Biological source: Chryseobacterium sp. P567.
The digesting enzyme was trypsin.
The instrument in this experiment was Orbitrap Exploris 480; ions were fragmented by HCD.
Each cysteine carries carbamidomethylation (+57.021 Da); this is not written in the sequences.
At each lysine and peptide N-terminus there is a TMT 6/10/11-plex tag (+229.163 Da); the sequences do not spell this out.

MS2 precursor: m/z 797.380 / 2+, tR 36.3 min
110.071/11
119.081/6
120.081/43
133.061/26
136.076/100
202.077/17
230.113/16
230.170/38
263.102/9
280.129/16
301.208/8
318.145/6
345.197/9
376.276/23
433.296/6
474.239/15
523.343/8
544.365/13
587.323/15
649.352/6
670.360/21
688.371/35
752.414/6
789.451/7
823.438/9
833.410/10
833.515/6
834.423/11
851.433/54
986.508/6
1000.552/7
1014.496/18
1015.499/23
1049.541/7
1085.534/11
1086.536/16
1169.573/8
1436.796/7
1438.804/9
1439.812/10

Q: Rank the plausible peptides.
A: DELTYYATQFN
Probability correct: 0.90

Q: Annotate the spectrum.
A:
* 136.076 = Y immonium
* 851.433 = b5
* 120.081 = F immonium
* 230.170 = intact tag
* 688.371 = b4
* 133.061 = y1
* 670.360 = b4-18
* 1014.496 = b6
* 280.129 = y2
* 230.113 = int. TQ
* 474.239 = b2
* 587.323 = b3
* 1085.534 = b7
* 823.438 = a5
* 345.197 = b1
* 263.102 = y2-17
* 986.508 = a6

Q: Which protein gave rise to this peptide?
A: DUF72 domain-containing protein (EG352_10510, A0AAD1DVR9, Chryseobacterium indologenes), residues 59 to 69 (shared; other genes: 5).

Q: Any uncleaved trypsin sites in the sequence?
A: None were missed.

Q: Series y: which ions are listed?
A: y1 and y2.